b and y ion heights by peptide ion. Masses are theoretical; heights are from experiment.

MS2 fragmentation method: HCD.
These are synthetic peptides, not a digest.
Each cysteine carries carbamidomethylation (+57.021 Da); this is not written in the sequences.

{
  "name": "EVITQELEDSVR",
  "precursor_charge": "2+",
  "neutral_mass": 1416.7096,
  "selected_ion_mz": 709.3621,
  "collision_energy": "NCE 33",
  "masses": [1076.522, 847.416, 229.118, 718.373, 975.474, 1189.606, 605.289, 361.219, 476.246, 175.119, 342.202, 443.250, 274.187, 538.765, 700.351],
  "heights": [1.00, 0.62, 0.58, 0.45, 0.44, 0.31, 0.29, 0.28, 0.21, 0.12, 0.08, 0.05, 0.03, 0.03, 0.03],
  "ann": ["y9", "y7", "b2", "y6", "y8", "y10", "y5", "y3", "y4", "y1", "b3", "b4", "y2", "y9²⁺", "b6"]
}

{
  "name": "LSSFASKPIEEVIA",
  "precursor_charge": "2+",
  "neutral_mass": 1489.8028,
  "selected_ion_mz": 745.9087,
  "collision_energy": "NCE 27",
  "masses": [1288.678, 595.309, 1189.610, 203.139, 644.843, 201.123, 1060.567, 721.388, 530.787, 506.261, 593.293, 1056.594, 931.525, 435.224, 701.385, 985.556, 770.429, 288.155, 302.207],
  "heights": [1.00, 0.92, 0.78, 0.70, 0.36, 0.17, 0.17, 0.13, 0.11, 0.10, 0.09, 0.09, 0.07, 0.06, 0.06, 0.06, 0.05, 0.04, 0.04],
  "ann": ["b12", "b11²⁺", "b11", "y2", "b12²⁺", "b2", "b10", "b7", "b10²⁺", "b5", "b6", "y10", "b9", "b4", "b13²⁺", "y9", "y7", "b3", "y3"]
}

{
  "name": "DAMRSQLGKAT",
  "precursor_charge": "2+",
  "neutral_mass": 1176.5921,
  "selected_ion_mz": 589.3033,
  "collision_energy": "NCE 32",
  "masses": [529.774, 859.409, 802.388, 689.304, 987.504, 319.198, 191.103, 376.219, 474.213, 494.256, 120.066, 187.071, 531.790, 345.155, 561.245, 489.303, 991.535, 401.697, 496.271],
  "heights": [1.00, 0.77, 0.47, 0.27, 0.21, 0.08, 0.07, 0.07, 0.06, 0.06, 0.05, 0.05, 0.05, 0.03, 0.03, 0.02, 0.02, 0.01, 0.01],
  "ann": ["b10²⁺", "b8", "b7", "b6", "b9", "y3", "y2", "y4", "b4", "b9²⁺", "y1", "b2", "y10²⁺", "b6²⁺", "b5", "y5", "y9", "b7²⁺", "y9²⁺"]
}

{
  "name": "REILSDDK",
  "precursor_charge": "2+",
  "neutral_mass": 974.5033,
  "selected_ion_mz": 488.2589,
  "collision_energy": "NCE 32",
  "masses": [714.378, 262.140, 829.405, 147.113, 512.319, 599.351, 399.235, 464.199, 377.167, 286.151, 577.283, 690.367],
  "heights": [1.00, 0.68, 0.44, 0.32, 0.15, 0.12, 0.10, 0.07, 0.06, 0.04, 0.04, 0.04],
  "ann": ["b6", "y2", "b7", "y1", "b4", "b5", "b3", "y4", "y3", "b2", "y5", "y6"]
}

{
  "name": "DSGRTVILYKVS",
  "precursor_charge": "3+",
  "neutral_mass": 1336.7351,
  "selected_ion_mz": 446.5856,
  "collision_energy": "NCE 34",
  "masses": [616.305, 333.213, 496.277, 517.237, 729.389, 609.361, 203.066, 106.050, 308.656, 416.189, 305.184, 205.118, 259.122, 568.345, 722.445, 842.473, 248.642, 361.726, 365.198, 611.861, 616.854, 1005.536, 208.598],
  "heights": [1.00, 0.53, 0.49, 0.36, 0.34, 0.25, 0.18, 0.16, 0.14, 0.12, 0.10, 0.08, 0.08, 0.05, 0.05, 0.03, 0.02, 0.02, 0.02, 0.02, 0.02, 0.02, 0.01],
  "ann": ["b6", "y3", "y4", "b5", "b7", "y5", "b2", "y1", "b6²⁺", "b4", "y5²⁺", "y2", "b5²⁺", "y10²⁺", "y6", "b8", "y4²⁺", "y6²⁺", "b7²⁺", "y11²⁺", "b11²⁺", "b9", "b4²⁺"]
}

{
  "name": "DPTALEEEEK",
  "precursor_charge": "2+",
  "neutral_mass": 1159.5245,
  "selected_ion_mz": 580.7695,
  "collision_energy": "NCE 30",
  "masses": [776.367, 847.404, 948.452, 213.087, 663.283, 147.113, 314.135, 523.256, 534.241, 385.172, 276.155, 405.198, 498.256, 627.298],
  "heights": [1.00, 0.83, 0.63, 0.58, 0.54, 0.49, 0.39, 0.32, 0.23, 0.17, 0.14, 0.10, 0.08, 0.05],
  "ann": ["y6", "y7", "y8", "b2", "y5", "y1", "b3", "y9²⁺", "y4", "b4", "y2", "y3", "b5", "b6"]
}

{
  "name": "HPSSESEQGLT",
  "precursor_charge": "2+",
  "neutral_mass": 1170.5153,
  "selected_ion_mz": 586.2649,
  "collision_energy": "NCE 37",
  "masses": [939.380, 235.119, 754.300, 538.226, 625.258, 120.066, 470.194, 233.150, 882.359, 377.654, 322.151, 409.183, 1052.464, 313.132, 441.683, 1034.464],
  "heights": [1.00, 0.99, 0.44, 0.31, 0.29, 0.28, 0.17, 0.11, 0.11, 0.08, 0.05, 0.04, 0.04, 0.02, 0.02, 0.02],
  "ann": ["b9", "b2", "b7", "b5", "b6", "y1", "b9²⁺", "y2", "b8", "b7²⁺", "b3", "b4", "b10", "b6²⁺", "b8²⁺", "y10"]
}

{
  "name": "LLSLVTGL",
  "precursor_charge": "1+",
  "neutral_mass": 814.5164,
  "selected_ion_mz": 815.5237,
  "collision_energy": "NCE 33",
  "masses": [314.207, 227.175, 290.171, 427.292, 389.239, 526.360, 189.123, 627.408],
  "heights": [1.00, 0.58, 0.30, 0.30, 0.13, 0.11, 0.07, 0.03],
  "ann": ["b3", "b2", "y3", "b4", "y4", "b5", "y2", "b6"]
}

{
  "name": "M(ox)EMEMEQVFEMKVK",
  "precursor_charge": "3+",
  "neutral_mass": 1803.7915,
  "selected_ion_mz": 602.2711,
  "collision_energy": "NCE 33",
  "masses": [781.428, 634.359, 537.168, 505.317, 880.496, 147.113, 277.085, 668.209, 408.126, 391.217, 797.251, 246.181, 374.276, 925.310, 634.823, 1008.555, 764.864, 569.302, 1137.597, 440.752, 699.344, 1268.638],
  "heights": [1.00, 0.41, 0.36, 0.35, 0.31, 0.29, 0.24, 0.19, 0.18, 0.14, 0.13, 0.11, 0.11, 0.10, 0.09, 0.08, 0.07, 0.06, 0.06, 0.03, 0.03, 0.02],
  "ann": ["y6", "y5", "b4", "y4", "y7", "y1", "b2", "b5", "b3", "y6²⁺", "b6", "y2", "y3", "b7", "y10²⁺", "y8", "y12²⁺", "y9²⁺", "y9", "y7²⁺", "y11²⁺", "y10"]
}

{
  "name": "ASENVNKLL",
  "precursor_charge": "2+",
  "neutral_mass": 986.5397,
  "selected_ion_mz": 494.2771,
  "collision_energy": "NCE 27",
  "masses": [132.102, 856.452, 487.324, 743.368, 700.435, 159.076, 245.186, 415.243, 586.392, 501.230, 829.478, 373.281, 372.188, 428.730, 615.273, 402.162, 458.759],
  "heights": [1.00, 0.52, 0.35, 0.33, 0.30, 0.27, 0.26, 0.25, 0.19, 0.18, 0.18, 0.11, 0.10, 0.09, 0.08, 0.05, 0.05],
  "ann": ["y1", "b8", "y4", "b7", "y6", "b2", "y2", "y7²⁺", "y5", "b5", "y7", "y3", "b7²⁺", "b8²⁺", "b6", "b4", "y8²⁺"]
}

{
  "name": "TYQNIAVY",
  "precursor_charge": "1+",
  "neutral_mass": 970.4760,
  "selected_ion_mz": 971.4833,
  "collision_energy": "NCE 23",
  "masses": [790.409, 620.304, 691.341, 507.220, 393.177, 707.372, 579.314, 265.118, 352.187, 465.271],
  "heights": [1.00, 0.92, 0.76, 0.37, 0.10, 0.08, 0.04, 0.02, 0.01, 0.01],
  "ann": ["b7", "b5", "b6", "b4", "b3", "y6", "y5", "b2", "y3", "y4"]
}